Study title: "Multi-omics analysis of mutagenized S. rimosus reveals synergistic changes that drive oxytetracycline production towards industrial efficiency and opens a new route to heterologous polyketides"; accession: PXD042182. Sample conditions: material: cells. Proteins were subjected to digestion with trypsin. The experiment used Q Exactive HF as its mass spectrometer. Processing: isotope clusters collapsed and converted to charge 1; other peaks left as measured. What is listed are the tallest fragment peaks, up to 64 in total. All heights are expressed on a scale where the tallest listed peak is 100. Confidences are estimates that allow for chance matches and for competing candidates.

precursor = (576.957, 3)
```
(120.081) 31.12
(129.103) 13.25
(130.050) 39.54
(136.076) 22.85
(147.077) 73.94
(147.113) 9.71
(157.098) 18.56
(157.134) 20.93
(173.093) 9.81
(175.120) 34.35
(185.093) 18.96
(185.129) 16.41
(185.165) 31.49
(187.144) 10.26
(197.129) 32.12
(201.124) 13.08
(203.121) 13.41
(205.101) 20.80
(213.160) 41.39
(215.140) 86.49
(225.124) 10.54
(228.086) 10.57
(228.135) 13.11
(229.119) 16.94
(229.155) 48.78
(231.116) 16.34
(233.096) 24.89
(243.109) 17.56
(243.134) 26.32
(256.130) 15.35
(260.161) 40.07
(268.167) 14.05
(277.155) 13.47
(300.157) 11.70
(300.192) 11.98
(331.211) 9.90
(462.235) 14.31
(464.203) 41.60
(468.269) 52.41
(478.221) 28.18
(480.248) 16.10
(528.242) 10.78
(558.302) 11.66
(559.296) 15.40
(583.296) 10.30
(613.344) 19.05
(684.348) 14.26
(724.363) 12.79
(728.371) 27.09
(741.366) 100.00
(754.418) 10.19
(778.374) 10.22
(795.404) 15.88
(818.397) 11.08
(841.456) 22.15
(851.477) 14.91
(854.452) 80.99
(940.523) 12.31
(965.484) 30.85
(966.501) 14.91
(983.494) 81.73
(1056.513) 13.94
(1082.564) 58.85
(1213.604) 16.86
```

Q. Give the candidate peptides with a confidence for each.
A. ELATTMVELGTDHGVR (very strong)

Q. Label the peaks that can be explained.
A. {"175.120": "y_1", "215.140": "a_2", "225.124": "b_2-H2O", "243.134": "b_2", "300.157": "int ELG", "331.211": "y_3", "468.269": "y_4", "583.296": "y_5", "684.348": "y_6", "728.371": "b_7-H2O", "741.366": "y_7", "854.452": "y_8", "965.484": "y_9-H2O", "983.494": "y_9", "1082.564": "y_10", "1213.604": "y_11"}

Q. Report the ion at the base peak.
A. At m/z 741.366 the ion is y_7, which denotes the last 7 residues (GTDHGVR), charge 1+.

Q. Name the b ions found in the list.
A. b2.

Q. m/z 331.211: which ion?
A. m/z 331.211: y_3, the last 3 residues (GVR), charge 1+.

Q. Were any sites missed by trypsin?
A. It has none.